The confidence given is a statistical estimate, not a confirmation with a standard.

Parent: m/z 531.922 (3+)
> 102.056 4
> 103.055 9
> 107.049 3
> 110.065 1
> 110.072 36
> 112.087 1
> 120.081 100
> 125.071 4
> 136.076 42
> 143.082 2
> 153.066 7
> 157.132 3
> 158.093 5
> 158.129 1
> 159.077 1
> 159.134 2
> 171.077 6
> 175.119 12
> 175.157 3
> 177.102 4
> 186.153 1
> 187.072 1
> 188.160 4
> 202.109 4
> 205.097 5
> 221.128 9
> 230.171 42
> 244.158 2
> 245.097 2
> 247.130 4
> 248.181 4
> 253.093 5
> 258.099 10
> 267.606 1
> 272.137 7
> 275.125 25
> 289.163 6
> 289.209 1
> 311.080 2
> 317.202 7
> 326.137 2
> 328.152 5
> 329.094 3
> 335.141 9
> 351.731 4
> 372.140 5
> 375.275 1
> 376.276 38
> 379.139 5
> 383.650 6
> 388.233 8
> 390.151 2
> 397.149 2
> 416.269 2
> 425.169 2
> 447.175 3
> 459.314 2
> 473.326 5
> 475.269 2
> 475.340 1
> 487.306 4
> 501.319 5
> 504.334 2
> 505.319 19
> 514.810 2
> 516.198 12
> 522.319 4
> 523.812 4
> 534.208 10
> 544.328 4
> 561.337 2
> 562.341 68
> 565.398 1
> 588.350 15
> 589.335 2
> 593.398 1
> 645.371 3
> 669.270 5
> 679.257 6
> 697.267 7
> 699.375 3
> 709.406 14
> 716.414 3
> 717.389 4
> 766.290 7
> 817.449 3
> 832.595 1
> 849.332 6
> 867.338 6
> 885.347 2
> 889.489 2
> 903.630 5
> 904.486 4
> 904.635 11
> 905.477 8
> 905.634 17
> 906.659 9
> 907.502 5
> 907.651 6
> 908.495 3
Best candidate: HHDGSYSTFGEK[TMT6plex]
Confidence: almost certain, 99%
Chemical formula: C67[13C]4H101N18[15N]O23; From protein: Alpha-2-macroglobulin (A2M, A0ABI7YCN6); Location: 1010-1021; Protein's organism: Felis catus
Fragment matches: 102.056 E immonium | 110.072 H immonium | 120.081 F immonium | 136.076 Y immonium | 159.077 int. GE-CO | 177.102 int. FG-CO | 187.072 int. GE | 205.097 int. FG | 230.171 cleaved tag | 244.158 y2-H2O++ | 247.130 a2 | 253.093 int. HD | 267.606 b5++ | 275.125 b2 | 372.140 b3-H2O | 376.276 y1 | 383.650 b7-H2O++ | 390.151 b3 | 397.149 int. HDGS | 447.175 b4 | 487.306 y2-H2O | 505.319 y2 | 516.198 b5-H2O | 534.208 b5 | 544.328 y3-H2O | 562.341 y3 | 669.270 a6 | 679.257 b6-H2O | 697.267 b6 | 709.406 y4 | 766.290 b7-H2O | 867.338 b8-H2O | 885.347 b8

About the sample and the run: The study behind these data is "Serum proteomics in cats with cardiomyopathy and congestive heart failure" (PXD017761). Derived from Felis catus. Sample conditions: material: serum. enzyme=trypsin. Tandem mass spectra were obtained on Q Exactive.